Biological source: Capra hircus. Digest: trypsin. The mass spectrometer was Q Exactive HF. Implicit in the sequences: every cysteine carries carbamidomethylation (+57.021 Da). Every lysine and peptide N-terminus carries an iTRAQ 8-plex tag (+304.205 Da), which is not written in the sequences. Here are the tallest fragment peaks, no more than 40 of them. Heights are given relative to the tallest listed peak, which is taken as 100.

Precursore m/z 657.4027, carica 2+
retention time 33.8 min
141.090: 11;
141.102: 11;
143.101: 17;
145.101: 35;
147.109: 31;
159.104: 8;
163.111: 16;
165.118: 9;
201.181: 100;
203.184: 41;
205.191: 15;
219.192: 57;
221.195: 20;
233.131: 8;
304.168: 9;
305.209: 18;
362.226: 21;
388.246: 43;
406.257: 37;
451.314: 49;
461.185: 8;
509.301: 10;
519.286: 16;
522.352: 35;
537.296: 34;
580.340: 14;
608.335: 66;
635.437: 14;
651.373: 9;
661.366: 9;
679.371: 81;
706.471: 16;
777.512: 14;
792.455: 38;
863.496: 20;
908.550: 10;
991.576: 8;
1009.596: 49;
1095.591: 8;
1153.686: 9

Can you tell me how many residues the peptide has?
Residues: 7.

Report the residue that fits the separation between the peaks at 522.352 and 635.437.
Taking the difference yields 113.085, in agreement with leucine or isoleucine (L/I), residue mass 113.084.

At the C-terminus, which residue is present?
It is lysine (K).

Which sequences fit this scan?
TMAALAK
Chance of being right: 99%

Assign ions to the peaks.
679.37 (b4) | 608.34 (b3) | 451.31 (y1) | 792.46 (b5) | 406.26 (b1) | 522.35 (y2) | 537.30 (b2) | 863.50 (b6) | 305.21 (cleaved tag) | 519.29 (b2-H2O) | 706.47 (y4) | 635.44 (y3) | 777.51 (y5) | 580.34 (a3) | 509.30 (a2) | 908.55 (y6) | 651.37 (a4) | 661.37 (b4-H2O)

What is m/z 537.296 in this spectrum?
The ion at m/z 537.296 is b2, corresponding to the first 2 residues (TM), charge 1+.

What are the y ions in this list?
y1, y2, y3, y4, y5 and y6.

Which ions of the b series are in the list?
b1, b2, b3, b4, b5 and b6.

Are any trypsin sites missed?
None present.